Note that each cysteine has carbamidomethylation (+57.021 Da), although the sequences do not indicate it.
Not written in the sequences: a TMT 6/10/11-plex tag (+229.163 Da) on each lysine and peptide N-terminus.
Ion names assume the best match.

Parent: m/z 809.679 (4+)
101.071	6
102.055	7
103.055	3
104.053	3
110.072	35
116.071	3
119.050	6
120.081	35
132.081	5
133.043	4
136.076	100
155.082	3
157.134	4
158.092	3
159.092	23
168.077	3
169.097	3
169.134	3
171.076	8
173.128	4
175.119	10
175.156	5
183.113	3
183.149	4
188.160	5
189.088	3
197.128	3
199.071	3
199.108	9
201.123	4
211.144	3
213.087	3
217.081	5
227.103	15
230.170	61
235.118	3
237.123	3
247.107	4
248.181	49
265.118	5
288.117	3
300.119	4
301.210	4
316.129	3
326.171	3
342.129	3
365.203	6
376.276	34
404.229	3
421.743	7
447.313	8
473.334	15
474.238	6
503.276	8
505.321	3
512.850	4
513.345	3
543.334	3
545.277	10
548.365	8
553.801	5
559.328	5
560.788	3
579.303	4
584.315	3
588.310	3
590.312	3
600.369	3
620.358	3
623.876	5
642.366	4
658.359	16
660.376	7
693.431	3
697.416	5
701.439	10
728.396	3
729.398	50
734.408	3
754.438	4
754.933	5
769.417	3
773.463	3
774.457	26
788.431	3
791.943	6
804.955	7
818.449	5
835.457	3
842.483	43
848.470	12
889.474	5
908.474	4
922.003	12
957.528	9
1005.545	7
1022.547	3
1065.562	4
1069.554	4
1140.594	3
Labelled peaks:
m/z 376.28: y1
m/z 447.31: y2
m/z 548.37: y3
m/z 774.46: y5
m/z 623.88: y7 2+
m/z 804.96: y10 2+
m/z 848.47: y11 2+
m/z 922.00: y12 2+
m/z 957.53: y13 2+
m/z 1065.56: y15 2+
m/z 474.24: b2
m/z 545.28: b3
m/z 658.36: b4
m/z 729.40: b5
m/z 842.48: b6
m/z 1005.55: b7
m/z 660.38: y4-NH3
m/z 171.08: internal TS-H2O
m/z 189.09: internal TS
m/z 199.07: internal SE-H2O
m/z 199.11: internal PE-CO
m/z 213.09: internal DP
m/z 217.08: internal SE
m/z 227.10: internal PE
m/z 237.12: internal YT-CO
m/z 247.11: internal YT-H2O
m/z 265.12: internal YT
m/z 288.12: internal SEA
m/z 342.13: internal DPE
m/z 620.36: internal FKD
m/z 734.41: internal NFKD
m/z 102.06: immonium E
m/z 120.08: immonium F
m/z 136.08: immonium Y
m/z 230.17: intact tag
Peptide call: EDALALYTSEAFSTNFKDPETAK
Match probability: 0.99
Chemical formula: C137[13C]12H230N29[15N]3O47
Share of listed intensity explained: 59%
Bonds covered: 16 of 22
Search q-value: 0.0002
From protein: Serpin A3-8 (SERPINA3-8, A6QPQ2)
Protein positions: 152-174
Observed mass: 3234.687 Da

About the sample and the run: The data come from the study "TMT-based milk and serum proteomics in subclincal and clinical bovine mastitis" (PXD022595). The sample was sourced from Bos taurus. Sample details: material: serum. Protease used: trypsin. The peptides were measured on Q Exactive.